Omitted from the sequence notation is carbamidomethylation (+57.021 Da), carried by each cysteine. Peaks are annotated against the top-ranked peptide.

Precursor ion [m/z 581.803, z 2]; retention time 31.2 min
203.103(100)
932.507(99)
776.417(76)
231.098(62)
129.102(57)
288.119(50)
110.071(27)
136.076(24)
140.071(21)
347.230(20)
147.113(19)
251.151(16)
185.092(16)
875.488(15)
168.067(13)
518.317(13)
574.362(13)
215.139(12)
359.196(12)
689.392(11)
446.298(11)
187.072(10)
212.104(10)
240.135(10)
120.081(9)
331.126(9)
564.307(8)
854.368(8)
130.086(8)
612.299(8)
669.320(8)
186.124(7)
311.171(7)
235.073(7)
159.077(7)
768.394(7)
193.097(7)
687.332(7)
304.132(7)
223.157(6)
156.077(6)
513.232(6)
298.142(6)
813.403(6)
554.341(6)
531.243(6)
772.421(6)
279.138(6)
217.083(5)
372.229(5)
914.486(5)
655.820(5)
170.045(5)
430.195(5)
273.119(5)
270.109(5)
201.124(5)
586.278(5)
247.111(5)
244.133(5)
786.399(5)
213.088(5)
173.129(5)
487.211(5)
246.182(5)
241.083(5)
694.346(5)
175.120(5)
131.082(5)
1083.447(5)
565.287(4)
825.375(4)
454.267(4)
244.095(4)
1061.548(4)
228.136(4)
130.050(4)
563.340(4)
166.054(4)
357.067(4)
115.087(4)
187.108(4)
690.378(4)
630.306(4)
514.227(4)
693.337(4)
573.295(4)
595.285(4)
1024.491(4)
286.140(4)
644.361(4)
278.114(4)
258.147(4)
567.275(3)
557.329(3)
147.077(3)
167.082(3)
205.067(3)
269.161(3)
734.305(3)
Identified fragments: y1-18 (129.102) | y1-17 (130.086) | y1 (147.113) | internal EG-28 (159.077) | internal VT-28 (173.129) | internal EG (187.072) | internal VS (187.108) | internal VT (201.124) | a2 (203.103) | b2-18 (213.088) | internal QV (228.136) | b2 (231.098) | internal DQ (244.095) | y2 (246.182) | b3-18 (270.109) | internal EGV (286.140) | b3 (288.119) | internal SDQ (331.126) | y3 (347.230) | internal VSDQ (430.195) | y4 (446.298) | y5-17 (557.329) | y5 (574.362) | y7 (776.417) | y8 (875.488) | y9 (932.507) | y10 (1061.548)
Candidate sequences:
  TEGVSDQVTVK: near certain, 99%
PTMs: none; Molecular formula: C48H83N13O20; Monoisotopic mass: 1161.5877 Da; Intensity explained: 55%; Bonds covered: 9 of 10; Observed mass: 1161.591 Da; Peptide ends: one end was not made by the enzyme; Order not fixed by the main ion series: S5-D6

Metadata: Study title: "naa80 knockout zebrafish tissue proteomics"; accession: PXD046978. Taxon: Danio rerio. Peptides were produced with trypsin as the protease. Fragmentation: HCD; instrument: Orbitrap Exploris 480.